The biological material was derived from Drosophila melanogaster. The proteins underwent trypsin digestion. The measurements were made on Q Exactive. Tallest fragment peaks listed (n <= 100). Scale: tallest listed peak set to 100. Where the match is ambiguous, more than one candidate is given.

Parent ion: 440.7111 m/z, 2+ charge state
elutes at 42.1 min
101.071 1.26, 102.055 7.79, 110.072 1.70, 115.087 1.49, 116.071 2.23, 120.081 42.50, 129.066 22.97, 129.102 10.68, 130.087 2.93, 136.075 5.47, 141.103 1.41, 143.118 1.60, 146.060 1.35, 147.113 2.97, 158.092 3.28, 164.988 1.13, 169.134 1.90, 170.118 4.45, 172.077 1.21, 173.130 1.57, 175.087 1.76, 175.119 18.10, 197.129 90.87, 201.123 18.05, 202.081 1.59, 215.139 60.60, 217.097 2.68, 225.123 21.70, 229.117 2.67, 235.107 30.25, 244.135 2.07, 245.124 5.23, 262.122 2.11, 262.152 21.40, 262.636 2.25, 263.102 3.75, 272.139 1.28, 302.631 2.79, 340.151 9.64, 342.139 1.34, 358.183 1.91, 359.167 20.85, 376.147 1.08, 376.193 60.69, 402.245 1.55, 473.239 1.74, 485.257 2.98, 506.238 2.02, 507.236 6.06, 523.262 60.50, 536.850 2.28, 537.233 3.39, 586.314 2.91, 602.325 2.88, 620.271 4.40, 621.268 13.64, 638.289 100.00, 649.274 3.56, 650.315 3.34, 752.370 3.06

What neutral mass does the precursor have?
879.408 Da, i.e. (m/z − 1.00728) × 2.

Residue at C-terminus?
Arginine [R].

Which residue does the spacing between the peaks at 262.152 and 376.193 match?
Peak-to-peak difference 114.041; matches asparagine (N), residue mass 114.043.

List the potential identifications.
EIDFNSR (high)

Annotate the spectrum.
{"y5": 638.29, "y3": 376.19, "a2": 215.14, "y4": 523.26, "imm F": 120.08, "int. DF-28": 235.11, "b2-18": 225.12, "y2": 262.15, "y3-17": 359.17, "y1": 175.12, "int. ID-28": 201.12, "y5-17": 621.27, "b3-18": 340.15, "a1": 102.06, "y2-17": 245.12, "int. DF": 263.10, "y1-17": 158.09, "int. ID": 229.12, "y4-17": 506.24, "y3-18": 358.18, "int. NS": 202.08}

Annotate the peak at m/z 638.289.
What appears at m/z 638.289 is y5, namely the last 5 residues (DFNSR), charge 1+.

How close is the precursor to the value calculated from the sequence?
The calculated m/z is 440.7116, so the error is -1.1 ppm.

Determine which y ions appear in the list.
y1, y2, y3, y4 and y5.